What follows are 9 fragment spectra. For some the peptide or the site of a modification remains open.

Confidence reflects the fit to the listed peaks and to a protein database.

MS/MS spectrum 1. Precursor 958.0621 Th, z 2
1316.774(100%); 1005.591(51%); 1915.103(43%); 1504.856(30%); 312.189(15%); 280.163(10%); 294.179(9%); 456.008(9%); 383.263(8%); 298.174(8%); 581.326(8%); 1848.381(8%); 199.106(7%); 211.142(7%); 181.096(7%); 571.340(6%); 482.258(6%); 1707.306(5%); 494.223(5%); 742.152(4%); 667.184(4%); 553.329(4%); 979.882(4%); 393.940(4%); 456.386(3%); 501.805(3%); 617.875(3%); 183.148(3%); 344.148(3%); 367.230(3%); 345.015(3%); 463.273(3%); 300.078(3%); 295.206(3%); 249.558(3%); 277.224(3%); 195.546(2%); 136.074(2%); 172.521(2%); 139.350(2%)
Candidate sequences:
- LPTVSTPTIPILLSTYAK: 0.90
Modifications: none
Calculated mass: 1914.1078 Da
Cleavages seen: 6 of 17
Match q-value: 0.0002
Stretches of unproven order: L1-P2, S5-T6, P7-I9, P10-S14, T15-K18
Annotated peaks:
1316.774(100%) = y12; 1005.591(51%) = y9; 1915.103(43%) = p; 1504.856(30%) = y14; 312.189(15%) = b3; 280.163(10%) = internal-PTV-H2O; 294.179(9%) = b3-H2O; 456.008(9%) = ?; 383.263(8%) = ?; 298.174(8%) = internal-PTV; 581.326(8%) = b6-H2O; 1848.381(8%) = ?; 199.106(7%) = internal-PT; 211.142(7%) = b2; 181.096(7%) = internal-PT-H2O; 571.340(6%) = ?; 482.258(6%) = y4; 1707.306(5%) = ?; 494.223(5%) = ?; 742.152(4%) = ?; 667.184(4%) = ?; 553.329(4%) = ?; 979.882(4%) = ?; 393.940(4%) = ?; 456.386(3%) = ?; 501.805(3%) = ?; 617.875(3%) = ?; 183.148(3%) = a2; 344.148(3%) = ?; 367.230(3%) = ?; 345.015(3%) = ?; 463.273(3%) = ?; 300.078(3%) = ?; 295.206(3%) = ?; 249.558(3%) = ?; 277.224(3%) = ?; 195.546(2%) = ?; 136.074(2%) = immonium Y; 172.521(2%) = ?; 139.350(2%) = ?

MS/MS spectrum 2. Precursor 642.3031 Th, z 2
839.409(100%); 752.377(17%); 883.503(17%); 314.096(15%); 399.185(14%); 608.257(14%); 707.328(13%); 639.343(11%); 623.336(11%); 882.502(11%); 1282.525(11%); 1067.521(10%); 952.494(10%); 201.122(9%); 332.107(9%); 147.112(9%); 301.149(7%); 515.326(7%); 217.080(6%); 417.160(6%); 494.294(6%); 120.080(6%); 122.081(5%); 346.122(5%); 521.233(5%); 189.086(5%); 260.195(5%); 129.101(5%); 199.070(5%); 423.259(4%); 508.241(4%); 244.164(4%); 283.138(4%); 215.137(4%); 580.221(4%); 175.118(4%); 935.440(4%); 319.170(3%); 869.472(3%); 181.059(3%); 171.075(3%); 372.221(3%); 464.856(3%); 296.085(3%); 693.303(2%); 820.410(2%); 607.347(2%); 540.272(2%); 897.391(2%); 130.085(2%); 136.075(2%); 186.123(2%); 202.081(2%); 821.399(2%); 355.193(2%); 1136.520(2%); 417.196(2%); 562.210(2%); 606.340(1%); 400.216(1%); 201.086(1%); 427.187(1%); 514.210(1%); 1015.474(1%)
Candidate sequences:
- ESDISEEAYIK: 0.99
Modifications: none
Calculated mass: 1282.5929 Da
Cleavages seen: 9 of 10
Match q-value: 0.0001
Stretches of unproven order: E1-S2
Annotated peaks:
839.409(100%) = y7; 752.377(17%) = y6; 883.503(17%) = ?; 314.096(15%) = b3-H2O; 399.185(14%) = ?; 608.257(14%) = ?; 707.328(13%) = ?; 639.343(11%) = ?; 623.336(11%) = y5; 882.502(11%) = ?; 1282.525(11%) = ?; 1067.521(10%) = y9; 952.494(10%) = y8; 201.122(9%) = internal-IS; 332.107(9%) = b3; 147.112(9%) = y1; 301.149(7%) = ?; 515.326(7%) = ?; 217.080(6%) = b2; 417.160(6%) = internal-SEEA; 494.294(6%) = y4; 120.080(6%) = ?; 122.081(5%) = ?; 346.122(5%) = internal-SEE; 521.233(5%) = ?; 189.086(5%) = a2; 260.195(5%) = y2; 129.101(5%) = y1-H2O; 199.070(5%) = b2-H2O; 423.259(4%) = y3; 508.241(4%) = ?; 244.164(4%) = ?; 283.138(4%) = ?; 215.137(4%) = ?; 580.221(4%) = ?; 175.118(4%) = ?; 935.440(4%) = ?; 319.170(3%) = ?; 869.472(3%) = ?; 181.059(3%) = ?; 171.075(3%) = ?; 372.221(3%) = ?; 464.856(3%) = ?; 296.085(3%) = ?; 693.303(2%) = ?; 820.410(2%) = ?; 607.347(2%) = ?; 540.272(2%) = ?; 897.391(2%) = ?; 130.085(2%) = y1-NH3; 136.075(2%) = immonium Y; 186.123(2%) = ?; 202.081(2%) = ?; 821.399(2%) = y7-H2O; 355.193(2%) = ?; 1136.520(2%) = ?; 417.196(2%) = ?; 562.210(2%) = ?; 606.340(1%) = ?; 400.216(1%) = ?; 201.086(1%) = internal-EA; 427.187(1%) = ?; 514.210(1%) = b5-H2O; 1015.474(1%) = ?

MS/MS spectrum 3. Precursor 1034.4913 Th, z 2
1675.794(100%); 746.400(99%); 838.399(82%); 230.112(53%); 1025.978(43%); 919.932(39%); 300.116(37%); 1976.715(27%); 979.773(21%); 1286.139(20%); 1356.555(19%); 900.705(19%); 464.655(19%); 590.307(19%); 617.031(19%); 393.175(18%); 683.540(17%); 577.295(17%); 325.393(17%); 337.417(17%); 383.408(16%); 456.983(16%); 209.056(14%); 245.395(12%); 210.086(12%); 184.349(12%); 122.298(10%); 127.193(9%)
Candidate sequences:
- QTYPDSSESDLVGVEQSVK: 0.60
- other: 0.40
Annotated peaks:
1675.794(100%) = y16; 746.400(99%) = y7; 838.399(82%) = y16 2+; 230.112(53%) = b2; 1025.978(43%) = p-NH3 2+; 919.932(39%) = y17 2+; 300.116(37%) = internal-PDS; 1976.715(27%) = ?; 979.773(21%) = ?; 1286.139(20%) = ?; 1356.555(19%) = ?; 900.705(19%) = ?; 464.655(19%) = ?; 590.307(19%) = y5; 617.031(19%) = ?; 393.175(18%) = b3; 683.540(17%) = ?; 577.295(17%) = ?; 325.393(17%) = ?; 337.417(17%) = ?; 383.408(16%) = ?; 456.983(16%) = ?; 209.056(14%) = ?; 245.395(12%) = ?; 210.086(12%) = ?; 184.349(12%) = ?; 122.298(10%) = ?; 127.193(9%) = ?

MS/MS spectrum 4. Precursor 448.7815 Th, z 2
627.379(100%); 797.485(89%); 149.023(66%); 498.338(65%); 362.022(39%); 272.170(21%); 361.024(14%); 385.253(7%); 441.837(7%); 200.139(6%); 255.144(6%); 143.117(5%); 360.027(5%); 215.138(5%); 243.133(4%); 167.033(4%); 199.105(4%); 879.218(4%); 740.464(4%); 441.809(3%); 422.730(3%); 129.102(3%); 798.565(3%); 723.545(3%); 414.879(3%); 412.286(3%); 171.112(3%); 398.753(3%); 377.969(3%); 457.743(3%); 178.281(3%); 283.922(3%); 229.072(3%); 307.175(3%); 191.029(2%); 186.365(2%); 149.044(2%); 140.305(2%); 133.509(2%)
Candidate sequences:
- VGIELIPR: 0.99
Modifications: none
Calculated mass: 895.5491 Da
Cleavages seen: 6 of 7
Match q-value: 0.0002
Stretches of unproven order: P7-R8
Annotated peaks:
627.379(100%) = y5; 797.485(89%) = y7; 149.023(66%) = ?; 498.338(65%) = y4; 362.022(39%) = ?; 272.170(21%) = y2; 361.024(14%) = ?; 385.253(7%) = y3; 441.837(7%) = ?; 200.139(6%) = ?; 255.144(6%) = y2-NH3; 143.117(5%) = internal-GI-CO; 360.027(5%) = ?; 215.138(5%) = internal-IE-CO; 243.133(4%) = internal-IE; 167.033(4%) = ?; 199.105(4%) = ?; 879.218(4%) = ?; 740.464(4%) = y6; 441.809(3%) = ?; 422.730(3%) = ?; 129.102(3%) = a2; 798.565(3%) = ?; 723.545(3%) = ?; 414.879(3%) = ?; 412.286(3%) = ?; 171.112(3%) = internal-GI; 398.753(3%) = ?; 377.969(3%) = ?; 457.743(3%) = ?; 178.281(3%) = ?; 283.922(3%) = ?; 229.072(3%) = ?; 307.175(3%) = ?; 191.029(2%) = ?; 186.365(2%) = ?; 149.044(2%) = ?; 140.305(2%) = ?; 133.509(2%) = ?

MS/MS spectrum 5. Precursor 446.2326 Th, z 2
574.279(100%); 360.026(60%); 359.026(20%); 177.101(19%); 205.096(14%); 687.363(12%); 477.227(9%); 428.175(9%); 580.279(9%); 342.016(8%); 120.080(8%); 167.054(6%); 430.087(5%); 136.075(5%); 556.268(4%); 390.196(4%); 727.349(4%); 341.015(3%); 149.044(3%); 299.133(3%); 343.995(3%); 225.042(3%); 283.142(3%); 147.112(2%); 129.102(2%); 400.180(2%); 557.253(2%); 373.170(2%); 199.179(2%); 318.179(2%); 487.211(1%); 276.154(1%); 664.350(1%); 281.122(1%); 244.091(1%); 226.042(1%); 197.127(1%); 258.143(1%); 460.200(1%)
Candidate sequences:
- GFIPSNEK: 0.99
Modifications: none
Calculated mass: 890.4498 Da
Cleavages seen: 6 of 7
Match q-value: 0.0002
Stretches of unproven order: G1-F2
Annotated peaks:
574.279(100%) = y5; 360.026(60%) = ?; 359.026(20%) = ?; 177.101(19%) = a2; 205.096(14%) = b2; 687.363(12%) = y6; 477.227(9%) = y4; 428.175(9%) = internal-PSNE; 580.279(9%) = ?; 342.016(8%) = ?; 120.080(8%) = immonium F; 167.054(6%) = ?; 430.087(5%) = ?; 136.075(5%) = ?; 556.268(4%) = y5-H2O; 390.196(4%) = y3; 727.349(4%) = ?; 341.015(3%) = ?; 149.044(3%) = ?; 299.133(3%) = internal-PSN; 343.995(3%) = ?; 225.042(3%) = ?; 283.142(3%) = ?; 147.112(2%) = y1; 129.102(2%) = y1-H2O; 400.180(2%) = ?; 557.253(2%) = y5-NH3; 373.170(2%) = y3-NH3; 199.179(2%) = ?; 318.179(2%) = b3; 487.211(1%) = ?; 276.154(1%) = y2; 664.350(1%) = ?; 281.122(1%) = internal-PSN-H2O; 244.091(1%) = internal-NE; 226.042(1%) = ?; 197.127(1%) = ?; 258.143(1%) = y2-H2O; 460.200(1%) = y4-NH3

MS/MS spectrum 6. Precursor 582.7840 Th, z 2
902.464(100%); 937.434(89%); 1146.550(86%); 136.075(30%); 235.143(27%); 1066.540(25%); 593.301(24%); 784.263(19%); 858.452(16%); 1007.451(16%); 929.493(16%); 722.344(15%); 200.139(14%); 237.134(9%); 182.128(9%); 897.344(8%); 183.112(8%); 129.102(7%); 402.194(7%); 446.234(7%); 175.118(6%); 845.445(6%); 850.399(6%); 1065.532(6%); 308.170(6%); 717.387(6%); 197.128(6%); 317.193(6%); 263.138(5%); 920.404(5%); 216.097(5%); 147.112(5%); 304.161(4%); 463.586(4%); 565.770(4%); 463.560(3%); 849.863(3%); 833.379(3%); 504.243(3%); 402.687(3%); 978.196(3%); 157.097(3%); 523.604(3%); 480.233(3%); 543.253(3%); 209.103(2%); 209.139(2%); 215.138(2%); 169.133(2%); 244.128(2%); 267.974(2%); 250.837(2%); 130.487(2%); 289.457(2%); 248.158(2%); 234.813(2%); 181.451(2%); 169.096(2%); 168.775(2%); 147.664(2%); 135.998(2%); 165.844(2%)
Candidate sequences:
- QVSQEFEAAR: 0.99
Modifications: none
Calculated mass: 1163.5571 Da
Cleavages seen: 7 of 9
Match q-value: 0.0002
Stretches of unproven order: Q1-V2
Annotated peaks:
902.464(100%) = ?; 937.434(89%) = y8; 1146.550(86%) = ?; 136.075(30%) = ?; 235.143(27%) = ?; 1066.540(25%) = ?; 593.301(24%) = y5; 784.263(19%) = ?; 858.452(16%) = ?; 1007.451(16%) = ?; 929.493(16%) = ?; 722.344(15%) = y6; 200.139(14%) = a2; 237.134(9%) = ?; 182.128(9%) = ?; 897.344(8%) = ?; 183.112(8%) = ?; 129.102(7%) = ?; 402.194(7%) = ?; 446.234(7%) = y4; 175.118(6%) = y1; 845.445(6%) = ?; 850.399(6%) = y7; 1065.532(6%) = ?; 308.170(6%) = ?; 717.387(6%) = ?; 197.128(6%) = ?; 317.193(6%) = y3; 263.138(5%) = ?; 920.404(5%) = y8-NH3; 216.097(5%) = ?; 147.112(5%) = ?; 304.161(4%) = ?; 463.586(4%) = ?; 565.770(4%) = ?; 463.560(3%) = ?; 849.863(3%) = ?; 833.379(3%) = y7-NH3; 504.243(3%) = ?; 402.687(3%) = ?; 978.196(3%) = ?; 157.097(3%) = ?; 523.604(3%) = ?; 480.233(3%) = ?; 543.253(3%) = ?; 209.103(2%) = ?; 209.139(2%) = ?; 215.138(2%) = ?; 169.133(2%) = ?; 244.128(2%) = ?; 267.974(2%) = ?; 250.837(2%) = ?; 130.487(2%) = ?; 289.457(2%) = ?; 248.158(2%) = ?; 234.813(2%) = ?; 181.451(2%) = ?; 169.096(2%) = ?; 168.775(2%) = ?; 147.664(2%) = ?; 135.998(2%) = ?; 165.844(2%) = ?

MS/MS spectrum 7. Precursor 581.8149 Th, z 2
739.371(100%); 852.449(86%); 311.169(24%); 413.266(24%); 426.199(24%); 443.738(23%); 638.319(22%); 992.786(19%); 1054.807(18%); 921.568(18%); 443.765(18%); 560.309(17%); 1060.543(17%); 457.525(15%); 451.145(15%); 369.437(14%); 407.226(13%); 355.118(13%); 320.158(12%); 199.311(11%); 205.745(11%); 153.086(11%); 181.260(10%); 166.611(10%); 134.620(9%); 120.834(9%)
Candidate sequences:
- NPVLTSFATGR: 0.90
Modifications: none
Calculated mass: 1161.6142 Da
Cleavages seen: 3 of 10
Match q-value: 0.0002
Stretches of unproven order: N1-V3, S6-R11
Annotated peaks:
739.371(100%) = y7; 852.449(86%) = y8; 311.169(24%) = b3; 413.266(24%) = ?; 426.199(24%) = ?; 443.738(23%) = ?; 638.319(22%) = y6; 992.786(19%) = ?; 1054.807(18%) = ?; 921.568(18%) = ?; 443.765(18%) = ?; 560.309(17%) = ?; 1060.543(17%) = ?; 457.525(15%) = ?; 451.145(15%) = ?; 369.437(14%) = ?; 407.226(13%) = b4-NH3; 355.118(13%) = ?; 320.158(12%) = internal-FAT; 199.311(11%) = ?; 205.745(11%) = ?; 153.086(11%) = ?; 181.260(10%) = ?; 166.611(10%) = ?; 134.620(9%) = ?; 120.834(9%) = ?

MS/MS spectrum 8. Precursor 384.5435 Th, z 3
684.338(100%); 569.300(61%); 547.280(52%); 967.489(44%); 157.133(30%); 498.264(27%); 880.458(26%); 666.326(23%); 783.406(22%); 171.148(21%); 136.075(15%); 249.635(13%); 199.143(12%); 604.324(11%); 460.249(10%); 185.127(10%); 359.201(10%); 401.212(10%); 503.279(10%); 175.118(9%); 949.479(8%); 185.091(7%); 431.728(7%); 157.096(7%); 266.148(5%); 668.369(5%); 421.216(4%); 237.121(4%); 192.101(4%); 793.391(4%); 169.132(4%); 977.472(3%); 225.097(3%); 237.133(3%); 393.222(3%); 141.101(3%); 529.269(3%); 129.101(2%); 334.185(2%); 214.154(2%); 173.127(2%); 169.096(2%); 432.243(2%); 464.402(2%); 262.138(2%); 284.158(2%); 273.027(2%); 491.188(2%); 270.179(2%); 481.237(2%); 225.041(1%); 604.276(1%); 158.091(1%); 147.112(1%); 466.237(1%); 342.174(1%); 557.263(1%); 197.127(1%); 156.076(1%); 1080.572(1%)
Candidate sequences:
- ALSPVHSTPSR: 0.99
Modifications: none
Calculated mass: 1150.6095 Da
Cleavages seen: 9 of 10
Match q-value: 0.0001
Stretches of unproven order: P9-S10
Annotated peaks:
684.338(100%) = y6; 569.300(61%) = ?; 547.280(52%) = y5; 967.489(44%) = y9; 157.133(30%) = a2; 498.264(27%) = ?; 880.458(26%) = y8; 666.326(23%) = y6-H2O; 783.406(22%) = y7; 171.148(21%) = ?; 136.075(15%) = ?; 249.635(13%) = ?; 199.143(12%) = ?; 604.324(11%) = ?; 460.249(10%) = y4; 185.127(10%) = b2; 359.201(10%) = y3; 401.212(10%) = ?; 503.279(10%) = ?; 175.118(9%) = y1; 949.479(8%) = y9-H2O; 185.091(7%) = internal-SP; 431.728(7%) = y8-H2O 2+; 157.096(7%) = internal-SP-CO; 266.148(5%) = internal-SPV-H2O; 668.369(5%) = ?; 421.216(4%) = internal-SPVH; 237.121(4%) = ?; 192.101(4%) = ?; 793.391(4%) = ?; 169.132(4%) = internal-PV-CO; 977.472(3%) = ?; 225.097(3%) = internal-HS; 237.133(3%) = internal-VH; 393.222(3%) = ?; 141.101(3%) = ?; 529.269(3%) = y5-H2O; 129.101(2%) = ?; 334.185(2%) = internal-PVH; 214.154(2%) = ?; 173.127(2%) = ?; 169.096(2%) = ?; 432.243(2%) = ?; 464.402(2%) = ?; 262.138(2%) = ?; 284.158(2%) = internal-SPV; 273.027(2%) = ?; 491.188(2%) = ?; 270.179(2%) = ?; 481.237(2%) = ?; 225.041(1%) = ?; 604.276(1%) = ?; 158.091(1%) = y1-NH3; 147.112(1%) = ?; 466.237(1%) = ?; 342.174(1%) = y3-NH3; 557.263(1%) = ?; 197.127(1%) = internal-PV; 156.076(1%) = ?; 1080.572(1%) = y10

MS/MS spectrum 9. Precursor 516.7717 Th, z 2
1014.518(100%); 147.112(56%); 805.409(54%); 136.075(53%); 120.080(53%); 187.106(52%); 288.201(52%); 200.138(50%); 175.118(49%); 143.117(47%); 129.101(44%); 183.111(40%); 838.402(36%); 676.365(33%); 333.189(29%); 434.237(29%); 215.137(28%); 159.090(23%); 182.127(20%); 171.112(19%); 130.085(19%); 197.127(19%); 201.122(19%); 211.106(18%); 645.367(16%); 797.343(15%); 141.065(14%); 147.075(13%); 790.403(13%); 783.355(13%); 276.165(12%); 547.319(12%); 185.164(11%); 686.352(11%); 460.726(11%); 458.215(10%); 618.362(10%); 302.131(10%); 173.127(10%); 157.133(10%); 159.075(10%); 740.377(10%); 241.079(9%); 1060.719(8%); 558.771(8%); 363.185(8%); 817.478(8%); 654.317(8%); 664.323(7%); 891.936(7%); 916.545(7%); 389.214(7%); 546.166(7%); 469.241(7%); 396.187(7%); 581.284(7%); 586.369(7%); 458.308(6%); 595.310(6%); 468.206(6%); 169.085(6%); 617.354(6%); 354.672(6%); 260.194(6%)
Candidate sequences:
- QVEELTWK: 0.99
Modifications: none
Calculated mass: 1031.5288 Da
Cleavages seen: 6 of 7
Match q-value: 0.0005
Stretches of unproven order: Q1-V2
Annotated peaks:
1014.518(100%) = ?; 147.112(56%) = y1; 805.409(54%) = y6; 136.075(53%) = ?; 120.080(53%) = ?; 187.106(52%) = ?; 288.201(52%) = ?; 200.138(50%) = a2; 175.118(49%) = ?; 143.117(47%) = ?; 129.101(44%) = y1-H2O; 183.111(40%) = ?; 838.402(36%) = ?; 676.365(33%) = y5; 333.189(29%) = y2; 434.237(29%) = y3; 215.137(28%) = ?; 159.090(23%) = immonium W; 182.127(20%) = ?; 171.112(19%) = ?; 130.085(19%) = y1-NH3; 197.127(19%) = ?; 201.122(19%) = ?; 211.106(18%) = b2-NH3; 645.367(16%) = ?; 797.343(15%) = ?; 141.065(14%) = ?; 147.075(13%) = ?; 790.403(13%) = ?; 783.355(13%) = ?; 276.165(12%) = ?; 547.319(12%) = y4; 185.164(11%) = ?; 686.352(11%) = ?; 460.726(11%) = ?; 458.215(10%) = ?; 618.362(10%) = ?; 302.131(10%) = ?; 173.127(10%) = ?; 157.133(10%) = ?; 159.075(10%) = ?; 740.377(10%) = ?; 241.079(9%) = ?; 1060.719(8%) = ?; 558.771(8%) = ?; 363.185(8%) = ?; 817.478(8%) = ?; 654.317(8%) = ?; 664.323(7%) = ?; 891.936(7%) = ?; 916.545(7%) = ?; 389.214(7%) = ?; 546.166(7%) = ?; 469.241(7%) = ?; 396.187(7%) = ?; 581.284(7%) = b5-H2O; 586.369(7%) = ?; 458.308(6%) = ?; 595.310(6%) = ?; 468.206(6%) = b4-H2O; 169.085(6%) = ?; 617.354(6%) = ?; 354.672(6%) = ?; 260.194(6%) = ?

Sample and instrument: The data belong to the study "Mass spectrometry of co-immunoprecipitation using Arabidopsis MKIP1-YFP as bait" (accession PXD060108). Sampled organism(s): Arabidopsis thaliana. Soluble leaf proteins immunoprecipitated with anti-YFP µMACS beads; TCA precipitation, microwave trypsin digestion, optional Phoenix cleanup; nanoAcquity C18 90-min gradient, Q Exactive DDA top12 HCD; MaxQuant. The digest was prepared with trypsin. MS/MS acquired on Q Exactive. Fragment m/z values are singly charged equivalents where a charge could be assigned, and as recorded otherwise.